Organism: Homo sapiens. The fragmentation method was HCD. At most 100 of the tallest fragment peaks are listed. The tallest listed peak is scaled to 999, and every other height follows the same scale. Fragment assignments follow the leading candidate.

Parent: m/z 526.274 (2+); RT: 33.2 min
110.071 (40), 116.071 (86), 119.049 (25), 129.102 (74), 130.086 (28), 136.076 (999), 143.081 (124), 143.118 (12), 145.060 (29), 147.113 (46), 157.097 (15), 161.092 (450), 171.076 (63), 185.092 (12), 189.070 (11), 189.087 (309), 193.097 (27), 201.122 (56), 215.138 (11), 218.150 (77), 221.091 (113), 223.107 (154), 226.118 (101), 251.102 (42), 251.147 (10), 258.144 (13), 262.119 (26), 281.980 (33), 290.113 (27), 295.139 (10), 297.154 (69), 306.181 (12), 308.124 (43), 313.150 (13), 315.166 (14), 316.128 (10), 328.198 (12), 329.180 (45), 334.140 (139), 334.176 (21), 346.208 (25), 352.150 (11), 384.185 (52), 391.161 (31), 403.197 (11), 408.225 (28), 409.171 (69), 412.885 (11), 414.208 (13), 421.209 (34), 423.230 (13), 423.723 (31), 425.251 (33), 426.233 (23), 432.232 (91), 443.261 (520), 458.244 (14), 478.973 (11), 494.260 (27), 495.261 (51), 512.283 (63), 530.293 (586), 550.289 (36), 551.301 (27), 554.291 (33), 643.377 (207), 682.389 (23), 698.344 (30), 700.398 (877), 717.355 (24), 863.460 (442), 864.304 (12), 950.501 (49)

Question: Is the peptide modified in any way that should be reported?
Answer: Nope.

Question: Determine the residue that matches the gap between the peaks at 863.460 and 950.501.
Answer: The residue matching the gap of 87.041 is serine (S), residue mass 87.032.

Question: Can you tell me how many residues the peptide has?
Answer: Length: 10 residues.

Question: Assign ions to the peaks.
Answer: [(147.11, "y1 +K"), (218.15, "y2 +A"), (346.21, "y3 +Q"), (443.26, "y4 +P"), (530.29, "y5 +S"), (643.38, "y6 +I"), (700.40, "y7 +G"), (863.46, "y8 +Y"), (432.23, "y8++"), (950.50, "y9 +S"), (189.09, "b2 +TS"), (352.15, "b3 +Y"), (409.17, "b4 +G"), (129.10, "y1-H2O"), (130.09, "y1-NH3"), (201.12, "y2-NH3"), (328.20, "y3-H2O"), (329.18, "y3-NH3"), (425.25, "y4-H2O"), (426.23, "y4-NH3"), (512.28, "y5-H2O"), (682.39, "y7-H2O"), (423.23, "y8-H2O++"), (423.72, "y8-NH3++"), (171.08, "b2-H2O"), (334.14, "b3-H2O"), (391.16, "b4-H2O"), (161.09, "a2"), (157.10, "internal-SP-CO"), (185.09, "internal-SP"), (193.10, "internal-YG-CO"), (221.09, "internal-YG"), (223.11, "internal-SY-CO"), (226.12, "internal-PQ"), (251.10, "internal-SY"), (258.14, "internal-GIS"), (290.11, "internal-SYG-H2O"), (295.14, "internal-SPQ-H2O"), (297.15, "internal-PQA"), (308.12, "internal-SYG"), (313.15, "internal-SPQ"), (334.18, "internal-YGI"), (384.19, "internal-SPQA"), (421.21, "internal-SYGI"), (136.08, "imm. Y")]

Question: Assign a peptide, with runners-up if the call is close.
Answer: {"TSYGISPQAK": "99%"}